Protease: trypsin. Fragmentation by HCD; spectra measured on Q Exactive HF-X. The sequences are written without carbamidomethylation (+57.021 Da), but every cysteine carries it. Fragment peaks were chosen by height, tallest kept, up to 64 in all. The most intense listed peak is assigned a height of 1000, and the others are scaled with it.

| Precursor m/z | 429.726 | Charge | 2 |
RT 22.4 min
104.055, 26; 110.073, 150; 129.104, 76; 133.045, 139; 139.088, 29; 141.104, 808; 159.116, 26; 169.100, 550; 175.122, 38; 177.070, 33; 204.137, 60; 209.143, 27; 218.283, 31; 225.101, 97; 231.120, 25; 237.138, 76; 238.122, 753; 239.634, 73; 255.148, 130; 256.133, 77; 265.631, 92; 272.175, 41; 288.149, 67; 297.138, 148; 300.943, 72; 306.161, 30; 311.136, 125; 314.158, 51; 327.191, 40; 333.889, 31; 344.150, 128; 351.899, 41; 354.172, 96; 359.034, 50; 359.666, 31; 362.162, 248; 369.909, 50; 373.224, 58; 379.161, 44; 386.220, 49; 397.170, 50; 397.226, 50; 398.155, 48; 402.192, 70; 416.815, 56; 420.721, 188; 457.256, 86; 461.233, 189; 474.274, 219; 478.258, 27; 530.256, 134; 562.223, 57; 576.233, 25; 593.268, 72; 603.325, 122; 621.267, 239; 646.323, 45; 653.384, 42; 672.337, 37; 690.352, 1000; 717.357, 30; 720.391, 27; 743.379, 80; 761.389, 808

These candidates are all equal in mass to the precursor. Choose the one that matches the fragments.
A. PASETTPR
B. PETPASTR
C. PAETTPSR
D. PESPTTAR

A, which is PASETTPR.

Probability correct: 99%
Assignments: 141.104 [a2], 169.100 [b2], 175.122 [y1], 238.122 [b3-18], 255.148 [y2-17], 256.133 [b3], 272.175 [y2], 373.224 [y3], 420.721 [parent-18^2], 474.274 [y4], 672.337 [y6-18], 690.352 [y6], 743.379 [y7-18], 761.389 [y7]